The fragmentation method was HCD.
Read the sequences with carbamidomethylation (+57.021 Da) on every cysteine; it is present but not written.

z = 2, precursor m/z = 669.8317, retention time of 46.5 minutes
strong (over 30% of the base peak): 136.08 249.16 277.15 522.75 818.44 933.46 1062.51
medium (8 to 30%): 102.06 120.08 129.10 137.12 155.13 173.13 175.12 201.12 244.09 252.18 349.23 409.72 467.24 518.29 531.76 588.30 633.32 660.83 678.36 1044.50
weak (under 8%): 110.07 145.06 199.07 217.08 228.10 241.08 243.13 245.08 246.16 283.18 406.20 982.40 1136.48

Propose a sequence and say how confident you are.
YLEN[Deamidated]GKDTLER, confident, 99%

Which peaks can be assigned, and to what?
102.06 immonium E, 136.08 immonium Y, 175.12 y1, 199.07 internal DT-18, 217.08 internal DT, 243.13 internal LE, 245.08 internal EN[Deamidated], 249.16 a2, 277.15 b2, 406.20 b3, 409.72 y7(2+), 467.24 y8(2+), 518.29 y4, 522.75 y9-18(2+), 531.76 y9(2+), 588.30 y10(2+), 633.32 y5, 660.83 parent-18(2+), 818.44 y7, 933.46 y8, 1044.50 y9-18, 1062.51 y9

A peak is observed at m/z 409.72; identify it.
The annotation at m/z 409.72 is y7(2+), which stands for the last 7 residues (GKDTLER), charge 2+.

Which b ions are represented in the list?
b2 and b3.

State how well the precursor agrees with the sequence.
From the calculated m/z, 669.8304, an error of +1.9 ppm follows.

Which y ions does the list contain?
y1, y4, y5, y7, y8, y9 and y10.